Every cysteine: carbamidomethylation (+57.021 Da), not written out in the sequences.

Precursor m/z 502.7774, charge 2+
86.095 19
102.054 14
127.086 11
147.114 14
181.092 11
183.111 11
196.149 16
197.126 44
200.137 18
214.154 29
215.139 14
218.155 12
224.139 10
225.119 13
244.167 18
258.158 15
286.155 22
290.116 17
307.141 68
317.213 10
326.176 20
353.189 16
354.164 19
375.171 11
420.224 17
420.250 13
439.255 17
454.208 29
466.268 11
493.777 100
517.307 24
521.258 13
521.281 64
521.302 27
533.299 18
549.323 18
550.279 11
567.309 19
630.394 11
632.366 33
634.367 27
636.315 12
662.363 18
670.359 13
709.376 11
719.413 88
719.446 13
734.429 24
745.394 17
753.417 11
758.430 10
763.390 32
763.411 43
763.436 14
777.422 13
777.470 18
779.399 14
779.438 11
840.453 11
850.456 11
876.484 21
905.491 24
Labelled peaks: {"y1+ +K": 147.114, "y2+ +C": 307.141, "y3+ +I": 420.224, "y4+ +T": 521.281, "y5+ +I": 634.367, "y6+ +E": 763.411, "y7+ +I": 876.484, "y2-NH3+": 290.116, "y6-H2O+": 745.394, "b2-H2O+": 224.139, "b3-H2O+": 353.189, "b3-NH3+": 354.164, "b4-H2O+": 466.268, "b5-H2O+": 567.309, "a2+": 214.154, "precursor-H2O++": 493.777, "int TIC": 375.171, "imm. L/I": 86.095}
What it could be: {"QIEITICK": "99%"}
Chemical formula: C43H77N11O14S
Monoisotopic mass: 1003.5372 Da
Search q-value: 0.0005
From protein: Microtubule-actin cross-linking factor 1, isoforms 1/2/3/4/5 (MACF1, Q9UPN3)
Residues: 881-888
Protein's organism: Homo sapiens
Precursor neutral mass: 1003.540 Da
Order not fixed by the main ion series: none

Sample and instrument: Material from Homo sapiens was analysed. Recorded for this sample: strain: 414C2 induced pluripotent stem cell line; material: cells. Proteins were proteolysed with trypsin. The instrument was TripleTOF 5600.